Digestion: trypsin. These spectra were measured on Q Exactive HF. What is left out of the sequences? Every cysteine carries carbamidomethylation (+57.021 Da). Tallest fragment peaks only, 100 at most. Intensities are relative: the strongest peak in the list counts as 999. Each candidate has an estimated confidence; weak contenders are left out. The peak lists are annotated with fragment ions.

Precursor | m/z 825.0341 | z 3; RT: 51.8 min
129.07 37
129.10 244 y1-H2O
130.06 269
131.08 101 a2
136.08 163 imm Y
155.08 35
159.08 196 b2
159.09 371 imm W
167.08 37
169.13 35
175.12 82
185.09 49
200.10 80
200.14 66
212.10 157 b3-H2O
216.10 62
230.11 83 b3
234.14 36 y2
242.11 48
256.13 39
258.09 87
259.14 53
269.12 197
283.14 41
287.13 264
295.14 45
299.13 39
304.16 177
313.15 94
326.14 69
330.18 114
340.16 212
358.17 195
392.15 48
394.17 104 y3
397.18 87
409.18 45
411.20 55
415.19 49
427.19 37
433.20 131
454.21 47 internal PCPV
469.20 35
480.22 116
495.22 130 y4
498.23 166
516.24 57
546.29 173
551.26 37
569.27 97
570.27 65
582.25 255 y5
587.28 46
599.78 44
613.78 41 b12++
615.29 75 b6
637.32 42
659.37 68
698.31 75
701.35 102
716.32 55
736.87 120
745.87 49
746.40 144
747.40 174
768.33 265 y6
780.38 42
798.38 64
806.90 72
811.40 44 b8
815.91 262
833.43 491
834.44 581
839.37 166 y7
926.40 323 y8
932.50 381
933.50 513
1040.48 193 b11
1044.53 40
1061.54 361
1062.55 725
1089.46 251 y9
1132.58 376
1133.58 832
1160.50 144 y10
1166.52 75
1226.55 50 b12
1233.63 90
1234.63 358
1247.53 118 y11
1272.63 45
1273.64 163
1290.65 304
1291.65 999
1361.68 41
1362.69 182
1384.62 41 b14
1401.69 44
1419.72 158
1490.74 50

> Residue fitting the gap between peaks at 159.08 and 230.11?
The peaks are 71.03 apart, matching alanine (A) with residue mass 71.04.

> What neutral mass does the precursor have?
2472.080 Da, the result of (m/z minus 1.00728) times 3.

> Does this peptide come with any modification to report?
Negative.

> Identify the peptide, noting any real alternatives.
SAAKPCPVDGGWSAYSAWSTCSK
P(correct): 0.99

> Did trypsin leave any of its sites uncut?
No missed cleavages.